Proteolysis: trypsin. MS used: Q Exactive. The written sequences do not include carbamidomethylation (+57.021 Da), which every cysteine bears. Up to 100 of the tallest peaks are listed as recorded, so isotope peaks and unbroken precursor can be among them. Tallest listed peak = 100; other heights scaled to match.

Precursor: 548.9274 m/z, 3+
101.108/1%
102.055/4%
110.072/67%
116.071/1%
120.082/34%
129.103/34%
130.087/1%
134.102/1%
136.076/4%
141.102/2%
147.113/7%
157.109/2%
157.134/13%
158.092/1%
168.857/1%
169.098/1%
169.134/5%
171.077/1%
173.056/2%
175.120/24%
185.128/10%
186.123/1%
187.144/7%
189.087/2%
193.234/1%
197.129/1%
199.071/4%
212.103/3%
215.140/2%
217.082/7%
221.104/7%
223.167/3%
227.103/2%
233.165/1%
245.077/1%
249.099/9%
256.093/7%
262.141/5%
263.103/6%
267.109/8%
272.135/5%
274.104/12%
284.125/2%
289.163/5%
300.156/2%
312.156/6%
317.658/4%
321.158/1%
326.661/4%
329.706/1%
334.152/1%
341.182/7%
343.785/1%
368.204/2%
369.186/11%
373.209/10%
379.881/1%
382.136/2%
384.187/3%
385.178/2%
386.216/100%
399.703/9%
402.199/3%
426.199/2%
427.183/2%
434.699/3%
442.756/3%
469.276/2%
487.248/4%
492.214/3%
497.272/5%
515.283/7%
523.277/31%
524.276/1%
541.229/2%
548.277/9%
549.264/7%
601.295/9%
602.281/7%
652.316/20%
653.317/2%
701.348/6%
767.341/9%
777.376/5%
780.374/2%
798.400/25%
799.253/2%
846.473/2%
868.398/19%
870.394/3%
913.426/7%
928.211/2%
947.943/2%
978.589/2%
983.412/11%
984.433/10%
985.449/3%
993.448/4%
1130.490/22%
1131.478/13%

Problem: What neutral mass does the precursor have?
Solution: (m/z − 1.00728) × 3 = 1643.760 Da.

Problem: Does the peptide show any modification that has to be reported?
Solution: No, none to report.

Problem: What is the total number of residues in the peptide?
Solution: 14 amino acid residues.

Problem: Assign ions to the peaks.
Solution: a_1 = 101.108 | immonium E = 102.055 | immonium H = 110.072 | immonium F = 120.082 | y_1-H2O = 157.109 | y_1-NH3 = 158.092 | b_2-NH3 = 169.098 | internal GD = 173.056 | y_1 = 175.120 | b_2 = 186.123 | internal TI-CO = 187.144 | internal DT-CO = 189.087 | internal TI-H2O = 197.129 | internal DT-H2O = 199.071 | internal PN = 212.103 | internal TI = 215.140 | internal DT = 217.082 | internal DE = 245.077 | internal EH-H2O = 249.099 | internal GDT-H2O = 256.093 | y_4++ = 262.141 | internal FD = 263.103 | internal EH = 267.109 | y_2-NH3 = 272.135 | internal GDT = 274.104 | b_3-NH3 = 284.125 | y_2 = 289.163 | y_5-H2O++ = 317.658 | y_5++ = 326.661 | y_3-H2O = 368.204 | y_3-NH3 = 369.186 | internal DEH = 382.136 | b_4-H2O = 384.187 | b_4-NH3 = 385.178 | y_3 = 386.216 | b_4 = 402.199 | y_7++ = 434.699 | y_8++ = 492.214 | b_5-H2O = 497.272 | b_5 = 515.283 | y_4 = 523.277 | y_4 M+1 = 524.276 | y_5 = 652.316 | y_5 M+1 = 653.317 | y_6 = 767.341 | b_7 = 777.376 | y_7 = 868.398 | y_8 = 983.412 | b_9 = 993.448 | y_9 = 1130.490

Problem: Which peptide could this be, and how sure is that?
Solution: KGDTIFDTDEHPNR (confident)
Probable second peptide in the scan: IADPVDNPEK (2+, m/z 549.28): y_1 = 147.113 | b_2 = 185.128 | b_3 = 300.156 | y_3 = 373.209 | y_4 = 487.248 | y_5 = 602.281 | y_6 = 701.348 | y_7 = 798.400 | y_8 = 913.426